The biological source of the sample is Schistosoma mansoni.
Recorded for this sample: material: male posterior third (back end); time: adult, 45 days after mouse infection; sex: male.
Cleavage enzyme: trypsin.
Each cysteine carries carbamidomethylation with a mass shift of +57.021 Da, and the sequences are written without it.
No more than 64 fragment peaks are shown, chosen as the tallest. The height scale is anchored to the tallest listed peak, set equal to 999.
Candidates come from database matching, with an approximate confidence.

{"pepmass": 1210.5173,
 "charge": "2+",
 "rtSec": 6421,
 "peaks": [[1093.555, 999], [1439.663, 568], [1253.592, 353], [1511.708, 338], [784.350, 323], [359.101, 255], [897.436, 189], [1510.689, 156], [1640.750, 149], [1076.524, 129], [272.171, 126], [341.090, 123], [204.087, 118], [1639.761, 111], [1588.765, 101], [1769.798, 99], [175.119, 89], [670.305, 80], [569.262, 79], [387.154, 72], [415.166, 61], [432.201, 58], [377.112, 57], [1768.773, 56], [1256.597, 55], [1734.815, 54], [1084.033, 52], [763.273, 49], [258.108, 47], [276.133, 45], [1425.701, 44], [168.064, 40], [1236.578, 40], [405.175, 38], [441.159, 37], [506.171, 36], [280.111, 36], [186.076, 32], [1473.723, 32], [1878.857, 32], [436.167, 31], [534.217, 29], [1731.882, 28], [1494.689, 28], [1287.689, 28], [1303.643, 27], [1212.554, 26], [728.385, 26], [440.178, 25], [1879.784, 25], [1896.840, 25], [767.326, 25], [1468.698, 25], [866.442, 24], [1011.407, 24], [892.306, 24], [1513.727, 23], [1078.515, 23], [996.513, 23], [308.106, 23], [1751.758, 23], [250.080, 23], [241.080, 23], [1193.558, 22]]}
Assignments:
ion	m/z
y1	175.119
y2	272.171
y3	432.201
y4	569.262
y5	670.305
y6	784.350
y7	897.436
y8	996.513
y9	1093.555
y10	1253.592
y11	1439.663
y12	1510.689
y13	1639.761
y14	1768.773
y15	1896.840
b3	377.112
y6-NH3	767.326
y9-NH3	1076.524
y14-NH3	1751.758
y15-H2O	1878.857
b3-H2O	359.101
b4-H2O	506.171
b6-H2O	763.273
b7-H2O	892.306
QE internal	258.108
FQ internal	276.133
CF-CO internal	280.111
CF internal	308.106
FQE internal	405.175
CFQ internal	436.167
FQEE internal	534.217
Top candidate: ESCFQEEAWCPVINTHCPR, probability 0.99
Mods: only the fixed ones | Molecular formula: C102H150N30O33S3 | Precursor error: +2.3 ppm | Share of listed intensity explained: 69% | Protein match: Putative gelsolin (A0A3Q0KUI2)